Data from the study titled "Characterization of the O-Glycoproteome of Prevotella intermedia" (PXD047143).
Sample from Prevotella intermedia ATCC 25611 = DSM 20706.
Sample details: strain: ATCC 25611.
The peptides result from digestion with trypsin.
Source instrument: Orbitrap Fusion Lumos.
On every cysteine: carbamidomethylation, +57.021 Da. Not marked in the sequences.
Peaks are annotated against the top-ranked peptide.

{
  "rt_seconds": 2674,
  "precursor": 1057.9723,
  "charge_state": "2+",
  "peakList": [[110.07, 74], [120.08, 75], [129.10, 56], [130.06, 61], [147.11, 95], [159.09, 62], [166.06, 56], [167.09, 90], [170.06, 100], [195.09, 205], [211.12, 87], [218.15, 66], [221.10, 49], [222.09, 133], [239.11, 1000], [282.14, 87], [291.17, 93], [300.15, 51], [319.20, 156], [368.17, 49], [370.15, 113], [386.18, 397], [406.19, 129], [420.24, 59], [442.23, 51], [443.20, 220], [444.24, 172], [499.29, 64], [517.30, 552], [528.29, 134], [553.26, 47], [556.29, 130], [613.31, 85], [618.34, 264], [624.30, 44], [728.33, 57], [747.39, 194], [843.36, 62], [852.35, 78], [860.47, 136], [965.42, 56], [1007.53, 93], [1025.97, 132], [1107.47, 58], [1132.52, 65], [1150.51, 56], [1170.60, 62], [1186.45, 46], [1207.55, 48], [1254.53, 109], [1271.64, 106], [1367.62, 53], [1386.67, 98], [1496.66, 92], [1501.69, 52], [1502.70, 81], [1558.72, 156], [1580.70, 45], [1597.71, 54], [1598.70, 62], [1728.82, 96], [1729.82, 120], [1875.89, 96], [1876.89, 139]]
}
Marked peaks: imm(H) (110.07); imm(F) (120.08); y1-18 (129.10); y1 (147.11); y3 (291.17); y4 (406.19); y5 (553.26); y6 (624.30); b8 (852.35); b9 (965.42); precursor-64^2+ (1025.97); y10 (1150.51); b11 (1207.55)
Potential peptides:
1. DDQDGLAHLLEHM[+15.9949]AFN[+0.9840]GSK, highly likely, 85%
Mods: oxidation on M13 and deamidation on N16 | Chemical formula: C89H135N25O33S | Monoisotopic mass: 2113.9375 Da | Cleavages seen: 8 of 18 | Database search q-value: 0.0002 | Observed mass: 2113.930 Da